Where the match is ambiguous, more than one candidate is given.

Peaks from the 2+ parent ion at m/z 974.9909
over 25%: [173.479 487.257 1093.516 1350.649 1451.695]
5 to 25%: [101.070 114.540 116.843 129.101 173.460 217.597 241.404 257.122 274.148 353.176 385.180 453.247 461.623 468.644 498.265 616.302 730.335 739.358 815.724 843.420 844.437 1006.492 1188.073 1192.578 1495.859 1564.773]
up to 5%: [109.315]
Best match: AGQQLTGTVSYLNEPQSR (confidence 0.99)
Modified residues: none
Mass error: +1.1 ppm
Cleavages seen: 11 of 17
Protein match: Acyl-coenzyme A oxidase (H4Q32_011987, A0ABQ8MKT5)
Location: 443-460
Order taken from the database: A1-Q3, G7-T8, P15-R18
Explained peaks: 101.07: a2; 257.12: b3; 385.18: b4; 487.26: y4; 498.27: b5; 616.30: y5; 730.34: y6; 739.36: b8-H2O; 843.42: y7; 1006.49: y8; 1093.52: y9; 1192.58: y10; 1350.65: y12; 1451.70: y13; 1564.77: y14

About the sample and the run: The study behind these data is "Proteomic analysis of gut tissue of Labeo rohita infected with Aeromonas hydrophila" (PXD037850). The sample under study is from Labeo rohita. Experimental condition: material: intestine tissue; treatment: vehicle (PBS injection); time: 48 hours post infection. The protein sample was treated with trypsin for digestion. How were the spectra acquired? On Orbitrap Fusion, using HCD.